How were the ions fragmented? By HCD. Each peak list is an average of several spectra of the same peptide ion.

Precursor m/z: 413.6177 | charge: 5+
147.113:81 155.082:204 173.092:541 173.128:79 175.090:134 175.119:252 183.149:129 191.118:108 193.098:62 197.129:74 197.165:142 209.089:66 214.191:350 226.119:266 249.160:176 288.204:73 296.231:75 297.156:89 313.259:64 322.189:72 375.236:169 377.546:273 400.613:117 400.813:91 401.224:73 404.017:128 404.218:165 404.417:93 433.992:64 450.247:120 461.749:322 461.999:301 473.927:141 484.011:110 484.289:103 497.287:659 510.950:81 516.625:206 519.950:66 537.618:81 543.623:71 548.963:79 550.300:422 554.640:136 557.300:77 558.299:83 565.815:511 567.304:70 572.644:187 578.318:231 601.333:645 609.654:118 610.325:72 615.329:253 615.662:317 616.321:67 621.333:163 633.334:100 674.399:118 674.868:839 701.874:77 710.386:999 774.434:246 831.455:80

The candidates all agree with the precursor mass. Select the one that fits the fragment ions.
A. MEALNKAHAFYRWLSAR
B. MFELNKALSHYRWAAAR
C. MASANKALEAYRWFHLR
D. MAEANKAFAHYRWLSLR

Answer: D
Series b and y, matched ions: 3 for A, 1 for B, 3 for C and 19 for D.

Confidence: 99%
Fragment ions: 175.09 is a2+, 175.12 is y1+, 288.20 is y2+, 375.24 is y3+, 377.55 is y8+++, 401.22 is y9+++, 450.25 is y10+++, 473.93 is y11+++, 497.29 is y7++, 516.63 is y12+++, 554.64 is y13+++, 557.30 is y8-NH3++, 565.82 is y8++, 578.32 is y14+++, 601.33 is y9++, 621.33 is y15+++, 674.40 is y5+, 674.87 is y10++, 701.87 is y11-NH3++, 710.39 is y11++, 774.43 is y12++, 831.46 is y13++